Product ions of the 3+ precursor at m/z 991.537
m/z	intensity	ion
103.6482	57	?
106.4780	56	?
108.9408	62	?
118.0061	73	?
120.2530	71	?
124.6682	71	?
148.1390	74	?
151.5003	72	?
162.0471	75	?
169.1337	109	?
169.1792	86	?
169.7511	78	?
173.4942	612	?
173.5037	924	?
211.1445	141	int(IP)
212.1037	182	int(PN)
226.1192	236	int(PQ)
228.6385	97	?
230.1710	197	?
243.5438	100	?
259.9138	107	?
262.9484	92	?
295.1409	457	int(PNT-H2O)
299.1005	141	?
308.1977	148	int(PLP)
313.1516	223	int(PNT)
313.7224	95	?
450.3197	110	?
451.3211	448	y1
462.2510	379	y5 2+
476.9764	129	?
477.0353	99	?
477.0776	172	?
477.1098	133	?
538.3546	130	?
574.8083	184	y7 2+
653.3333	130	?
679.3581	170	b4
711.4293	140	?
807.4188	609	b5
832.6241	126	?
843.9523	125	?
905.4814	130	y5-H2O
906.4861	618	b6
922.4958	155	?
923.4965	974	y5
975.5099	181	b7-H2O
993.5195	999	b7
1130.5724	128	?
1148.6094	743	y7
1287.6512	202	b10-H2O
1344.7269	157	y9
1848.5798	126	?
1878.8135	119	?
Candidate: [+304.2071]-SESAQVSPNTIPLPVPQPNTC[+57.0215]K[+304.2071] [very likely, 90%]
PTMs: a TMTpro tag on the N-terminus, carbamidomethylation on C21 and a TMTpro tag on K22
Chemical formula: C117[13C]14H216N30[15N]4O41S
Theoretical neutral mass: 2971.5934 Da
Cleavages seen: 8 of 21
Protein: Fibulin-2 (Fbln2, P37889)
Location: 653-674

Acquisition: The sample originates from Mus musculus. The digesting enzyme was trypsin. Instrument: Orbitrap Fusion; fragmentation: HCD.